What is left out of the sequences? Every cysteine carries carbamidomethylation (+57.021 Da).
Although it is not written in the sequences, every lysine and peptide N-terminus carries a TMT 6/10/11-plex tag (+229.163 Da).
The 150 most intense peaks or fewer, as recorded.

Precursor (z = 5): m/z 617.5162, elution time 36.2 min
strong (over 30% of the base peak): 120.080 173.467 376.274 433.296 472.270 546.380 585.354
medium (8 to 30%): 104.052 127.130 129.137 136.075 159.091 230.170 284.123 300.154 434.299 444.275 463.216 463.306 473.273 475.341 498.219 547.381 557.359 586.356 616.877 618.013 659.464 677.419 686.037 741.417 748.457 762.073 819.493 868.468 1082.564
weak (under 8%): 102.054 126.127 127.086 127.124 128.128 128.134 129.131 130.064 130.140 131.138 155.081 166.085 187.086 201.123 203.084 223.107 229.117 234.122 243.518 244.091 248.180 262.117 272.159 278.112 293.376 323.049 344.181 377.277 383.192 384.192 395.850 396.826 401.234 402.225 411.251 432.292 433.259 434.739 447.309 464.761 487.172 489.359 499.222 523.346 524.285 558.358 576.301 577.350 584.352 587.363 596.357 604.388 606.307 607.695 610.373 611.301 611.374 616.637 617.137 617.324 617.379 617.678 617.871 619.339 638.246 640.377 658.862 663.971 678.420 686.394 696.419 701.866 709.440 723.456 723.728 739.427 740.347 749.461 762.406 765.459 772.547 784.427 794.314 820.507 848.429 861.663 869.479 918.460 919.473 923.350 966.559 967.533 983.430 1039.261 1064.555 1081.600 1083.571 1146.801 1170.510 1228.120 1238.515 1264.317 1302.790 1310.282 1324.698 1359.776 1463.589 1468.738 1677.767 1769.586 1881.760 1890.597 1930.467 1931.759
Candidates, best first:
  GGGALPGEVDLEQDWSYNFAAMLGK: 0.99
Modified residues: only the fixed ones
Precursor mass error: -1.0 ppm
Backbone bonds with an ion: 15 of 24
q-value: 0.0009
Source protein: Citrate synthase (CTHT_0010810, G0S0Q0)
Neutral mass: 3082.545 Da
Residues the ladder does not order: G1-G3, P6-G7, L11-E12, Q13-N18
Peak assignments:
imm. E: 102.054
imm. M: 104.052
imm. F: 120.080
tag reporter: 126.127
PG-CO internal: 127.086
tag reporter: 127.124
tag reporter: 127.130
tag reporter: 128.128
tag reporter: 128.134
tag reporter: 129.131
tag reporter: 129.137
tag reporter: 130.140
tag reporter: 131.138
imm. Y: 136.075
PG internal: 155.081
imm. W: 159.091
EV-CO internal: 201.123
AM internal: 203.084
EV internal: 229.117
tag ion: 230.170
NF-CO internal: 234.122
QD internal: 244.091
NF internal: 262.117
YN internal: 278.112
PGE internal: 284.123
y1: 376.274
y1 M+1: 377.277
PGEV internal: 383.192
PGEV internal M+1: 384.192
b3: 401.234
y2: 433.296
y2 M+1: 434.299
a4: 444.275
b4: 472.270
b4 M+1: 473.273
PGEVD internal: 498.219
PGEVD internal M+1: 499.222
y3: 546.380
y3 M+1: 547.381
a5: 557.359
a5 M+1: 558.358
b5: 585.354
b5 M+1: 586.356
b5 M+2: 587.363
PGEVDL internal: 611.301
y4: 677.419
y4 M+1: 678.420
b7: 739.427
y5: 748.457
y5 M+1: 749.461
y6: 819.493
b8: 868.468
y7: 966.559
b9: 967.533
b10-H2O: 1064.555
b10: 1082.564
b10 M+1: 1083.571
b12: 1324.698

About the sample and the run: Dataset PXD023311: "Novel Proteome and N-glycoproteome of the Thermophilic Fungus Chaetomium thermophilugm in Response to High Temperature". Organism of origin: Thermochaetoides thermophila. Experimental condition: strain: CGMCC 3.17990; material: mycelium; medium: CCM medium; time: 3 days growth; temperature: 30, 50 and 55 °C mixed in one TMT set; fraction: 6. Protein cleavage by trypsin. The spectra come from Q Exactive Plus, and fragmentation was by HCD.